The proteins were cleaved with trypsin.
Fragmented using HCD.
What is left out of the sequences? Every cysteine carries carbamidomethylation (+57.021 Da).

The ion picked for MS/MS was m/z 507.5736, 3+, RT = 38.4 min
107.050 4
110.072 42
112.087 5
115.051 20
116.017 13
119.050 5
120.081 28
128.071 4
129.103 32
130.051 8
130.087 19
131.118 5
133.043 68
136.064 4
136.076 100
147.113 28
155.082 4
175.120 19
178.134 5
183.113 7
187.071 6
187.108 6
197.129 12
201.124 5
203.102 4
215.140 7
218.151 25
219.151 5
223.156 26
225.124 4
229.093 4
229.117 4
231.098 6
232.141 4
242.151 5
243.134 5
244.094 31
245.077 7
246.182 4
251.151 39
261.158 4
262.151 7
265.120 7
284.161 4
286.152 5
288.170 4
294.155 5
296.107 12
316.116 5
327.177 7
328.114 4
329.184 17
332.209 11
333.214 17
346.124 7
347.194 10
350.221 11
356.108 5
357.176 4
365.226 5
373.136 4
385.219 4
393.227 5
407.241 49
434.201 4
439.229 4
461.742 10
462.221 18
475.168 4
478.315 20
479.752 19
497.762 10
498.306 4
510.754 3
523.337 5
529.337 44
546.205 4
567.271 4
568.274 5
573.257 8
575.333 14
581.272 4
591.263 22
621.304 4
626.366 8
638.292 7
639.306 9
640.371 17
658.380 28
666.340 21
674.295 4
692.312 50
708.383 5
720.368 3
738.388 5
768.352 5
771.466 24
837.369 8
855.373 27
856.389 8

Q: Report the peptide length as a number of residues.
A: 13 residues long.

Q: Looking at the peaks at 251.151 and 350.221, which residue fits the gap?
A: It works out to 99.070, which fits valine (V) (residue mass 99.068).

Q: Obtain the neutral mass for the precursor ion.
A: First m/z − 1.00728, then × 3: 1519.699 Da.

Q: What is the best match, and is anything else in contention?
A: HLVGVCYTEDEAK (99%)

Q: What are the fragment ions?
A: imm. H = 110.072; y1-H2O = 129.103; y1-NH3 = 130.087; imm. C(cam) = 133.043; imm. Y = 136.076; y1 = 147.113; y2-NH3 = 201.124; internal-TE-CO = 203.102; y2 = 218.151; y2 isotope = 219.151; a2 = 223.156; internal-TE = 231.098; internal-ED = 245.077; b2 = 251.151; internal-YT = 265.120; internal-DEA = 316.116; internal-TED-H2O = 328.114; y3-H2O = 329.184; b3-H2O = 332.209; internal-TED = 346.124; y3 = 347.194; b3 = 350.221; b4 = 407.241; y4 = 462.221; internal-TEDE = 475.168; y5-H2O = 573.257; y5 = 591.263; b6 = 666.340; y6-H2O = 674.295; y6 = 692.312; y7-H2O = 837.369; y7 = 855.373
Further peaks fit a co-eluting peptide: GGNFGFGDSR (2+), giving b2 = 115.051; y1 = 175.120; b3 = 229.093; y2 = 262.151; y4 = 434.201; y5 = 581.272; y6 = 638.292